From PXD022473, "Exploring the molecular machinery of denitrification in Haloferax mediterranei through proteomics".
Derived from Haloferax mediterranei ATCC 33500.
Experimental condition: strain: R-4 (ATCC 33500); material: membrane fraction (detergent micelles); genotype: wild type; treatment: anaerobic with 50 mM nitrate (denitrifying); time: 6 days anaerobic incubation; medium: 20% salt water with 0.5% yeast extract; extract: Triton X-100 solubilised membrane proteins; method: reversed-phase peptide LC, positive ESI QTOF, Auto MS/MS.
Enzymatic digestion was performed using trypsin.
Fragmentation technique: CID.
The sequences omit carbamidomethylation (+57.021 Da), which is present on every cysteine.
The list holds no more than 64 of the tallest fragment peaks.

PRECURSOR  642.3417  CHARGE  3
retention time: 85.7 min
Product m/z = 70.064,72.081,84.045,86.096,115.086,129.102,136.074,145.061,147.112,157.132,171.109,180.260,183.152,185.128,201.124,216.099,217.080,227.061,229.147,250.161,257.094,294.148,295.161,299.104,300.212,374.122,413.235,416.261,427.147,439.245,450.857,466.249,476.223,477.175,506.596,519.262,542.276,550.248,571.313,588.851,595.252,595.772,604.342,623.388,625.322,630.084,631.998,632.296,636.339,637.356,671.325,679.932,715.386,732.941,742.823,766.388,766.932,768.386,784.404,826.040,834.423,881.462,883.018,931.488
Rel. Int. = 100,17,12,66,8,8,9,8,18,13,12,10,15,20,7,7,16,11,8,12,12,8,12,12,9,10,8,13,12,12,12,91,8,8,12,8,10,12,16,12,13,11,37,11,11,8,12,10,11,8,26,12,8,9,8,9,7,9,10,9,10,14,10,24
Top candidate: LAIDEELPLPTESTIAGR (probable)
Error: -6.3 ppm
Matched intensity: 54%
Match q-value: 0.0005
Peak identities:
m/z 70.064: imm(P)
m/z 466.249: y9²⁺
m/z 86.096: imm(L/I)
m/z 604.342: y6
m/z 671.325: b6
m/z 931.488: y9
m/z 185.128: b2
m/z 571.313: y11²⁺
m/z 217.080: int ES
m/z 881.462: b8
m/z 416.261: y4
m/z 157.132: a2
m/z 84.045: imm(E-H2O)
m/z 636.339: precursor-H2O³⁺
m/z 625.322: int PLPTES
m/z 834.423: y8
m/z 542.276: b5
m/z 784.404: b7
m/z 766.388: b7-H2O
m/z 715.386: y7-H2O
m/z 413.235: b4